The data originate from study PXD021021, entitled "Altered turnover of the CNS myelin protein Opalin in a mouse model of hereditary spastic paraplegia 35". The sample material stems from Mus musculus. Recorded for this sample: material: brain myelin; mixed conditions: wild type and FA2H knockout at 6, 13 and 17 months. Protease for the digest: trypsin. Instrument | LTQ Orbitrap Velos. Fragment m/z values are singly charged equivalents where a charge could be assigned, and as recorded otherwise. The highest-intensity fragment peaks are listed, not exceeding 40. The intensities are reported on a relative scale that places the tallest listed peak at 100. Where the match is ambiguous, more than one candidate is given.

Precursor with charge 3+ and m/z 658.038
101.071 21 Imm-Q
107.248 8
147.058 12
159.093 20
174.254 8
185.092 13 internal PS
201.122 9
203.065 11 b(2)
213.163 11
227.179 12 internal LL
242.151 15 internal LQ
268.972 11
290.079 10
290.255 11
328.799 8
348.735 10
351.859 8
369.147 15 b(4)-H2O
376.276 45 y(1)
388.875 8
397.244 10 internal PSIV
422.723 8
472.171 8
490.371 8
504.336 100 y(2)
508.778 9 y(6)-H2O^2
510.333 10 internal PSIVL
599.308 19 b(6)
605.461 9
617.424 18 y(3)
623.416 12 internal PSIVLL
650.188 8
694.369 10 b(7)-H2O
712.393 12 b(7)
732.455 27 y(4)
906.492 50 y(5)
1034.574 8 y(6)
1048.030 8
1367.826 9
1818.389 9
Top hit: SDPSIVLLLQC(+71.04)DIQK(+229.16)
Chance of being right: 0.99
Mods: propionamide on C11 and a TMT 6/10/11-plex tag on K15
Elemental formula: C84[13C]4H151N20[15N]O27S
Intensity explained: 68%
Protein: Visinin-like protein 1 (Vsnl1, P62761)
Protein positions: 177-191
Neutral mass: 1971.092 Da
Order not shown by the fragments: S1-D2, P3-V6